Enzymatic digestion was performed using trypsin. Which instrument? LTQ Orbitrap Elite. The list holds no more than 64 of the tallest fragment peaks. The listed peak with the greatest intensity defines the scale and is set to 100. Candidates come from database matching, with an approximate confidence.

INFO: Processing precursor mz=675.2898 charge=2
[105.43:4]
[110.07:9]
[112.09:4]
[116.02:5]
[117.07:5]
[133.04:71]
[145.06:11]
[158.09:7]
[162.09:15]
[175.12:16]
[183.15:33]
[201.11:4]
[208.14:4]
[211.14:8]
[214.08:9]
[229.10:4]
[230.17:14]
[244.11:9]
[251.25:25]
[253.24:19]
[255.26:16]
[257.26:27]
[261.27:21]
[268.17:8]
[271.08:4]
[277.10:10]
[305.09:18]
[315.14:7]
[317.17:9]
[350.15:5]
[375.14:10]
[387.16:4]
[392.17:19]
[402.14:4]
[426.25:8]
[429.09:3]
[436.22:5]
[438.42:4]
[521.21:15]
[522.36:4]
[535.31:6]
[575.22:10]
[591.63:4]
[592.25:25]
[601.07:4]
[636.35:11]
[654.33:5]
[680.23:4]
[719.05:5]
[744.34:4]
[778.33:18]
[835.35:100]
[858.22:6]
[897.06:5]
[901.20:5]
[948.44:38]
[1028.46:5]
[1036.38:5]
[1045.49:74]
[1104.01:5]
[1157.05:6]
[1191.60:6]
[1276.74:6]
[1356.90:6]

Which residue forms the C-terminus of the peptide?
R (arginine).

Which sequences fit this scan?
{"SGC(cam)PLGWAEGC(cam)R": "confident, 99%"}

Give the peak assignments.
y1 175.12, y3 392.17, y4 521.21, y5 592.25, y6 778.33, y7 835.35, y8 948.44, y9 1045.49, b2 145.06, b3 305.09, b4 402.14, y1-17 158.09, y3-17 375.14, y5-17 575.22, y9-17 1028.46, a2 117.07, a3 277.10, internal-PL-28 183.15, internal-PL 211.14, internal-GW 244.11, internal-PLG 268.17, internal-GWA 315.14, internal-PLGWAE 654.33, immonium R-17 112.09, immonium C(cam) 133.04